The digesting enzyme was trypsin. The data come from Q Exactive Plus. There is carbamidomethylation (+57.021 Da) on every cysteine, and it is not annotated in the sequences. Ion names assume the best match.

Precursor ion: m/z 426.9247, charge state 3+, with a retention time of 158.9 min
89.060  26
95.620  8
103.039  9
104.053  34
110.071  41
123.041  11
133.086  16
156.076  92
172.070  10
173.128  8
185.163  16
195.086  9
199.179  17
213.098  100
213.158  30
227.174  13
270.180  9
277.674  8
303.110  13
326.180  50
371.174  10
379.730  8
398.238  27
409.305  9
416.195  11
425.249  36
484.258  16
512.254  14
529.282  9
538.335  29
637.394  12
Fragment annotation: 156.08 y1+ +H, 213.10 y2+ +G, 326.18 y3+ +L, 425.25 y4+ +V, 538.34 y5+ +I, 637.39 y6+ +V, 227.17 b2+ +LL, 398.24 b4+ +GN, 529.28 b5+ +M, 195.09 y2-H2O+, 512.25 b5-NH3+, 199.18 a2+, 172.07 internal GN, 185.16 internal IV-CO, 213.16 internal IV, 270.18 internal VLG, 303.11 internal GNM, 416.20 internal LGNM, 104.05 Imm-M, 110.07 Imm-H
Candidate sequences:
- LLGNMIVIVLGH, probability 99%
Mods: none
Precursor error: -0.5 ppm
Observed mass: 1277.752 Da
Residues whose order the peaks leave open: G3-N4